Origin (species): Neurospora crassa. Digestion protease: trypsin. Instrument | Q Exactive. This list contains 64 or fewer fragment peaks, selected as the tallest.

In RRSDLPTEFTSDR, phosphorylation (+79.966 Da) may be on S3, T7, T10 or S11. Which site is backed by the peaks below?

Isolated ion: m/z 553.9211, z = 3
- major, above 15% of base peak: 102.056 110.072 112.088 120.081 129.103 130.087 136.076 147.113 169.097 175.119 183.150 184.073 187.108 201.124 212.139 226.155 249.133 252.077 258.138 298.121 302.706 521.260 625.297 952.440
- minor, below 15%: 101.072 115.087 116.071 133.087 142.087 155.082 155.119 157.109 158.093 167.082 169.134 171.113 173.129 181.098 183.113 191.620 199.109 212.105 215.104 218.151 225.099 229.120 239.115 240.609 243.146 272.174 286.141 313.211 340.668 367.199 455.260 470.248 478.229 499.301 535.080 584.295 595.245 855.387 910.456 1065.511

Localized to S3: RRS[Phospho]DLPTEFTSDR. Judged by b4++ at 298.121, b4 at 595.245 and y8 at 952.440, the fit is to S3 and not to T7. Modification at S3 explains b4++ at 298.121, y4 at 478.229 and y8 at 952.440; modification at T10 does not. The assignment to S3 agrees with b4++ at 298.121, y4 at 478.229 and y8 at 952.440, while the assignment to S11 does not.

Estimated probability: 0.99
Interpreted peaks: 175.119 is y1, 478.229 is y4, 625.297 is y5, 855.387 is y7, 952.440 is y8, 1065.511 is y9, 313.211 is b2, 157.109 is b2++, 240.609 is b3++, 595.245 is b4, 298.121 is b4++, 158.093 is y1-NH3, 191.620 is b3-H3PO4++, 249.133 is b4-H3PO4++, 521.260 is precursor-H3PO4+++, 102.056 is E immonium, 112.088 is R-NH3 immonium, 120.081 is F immonium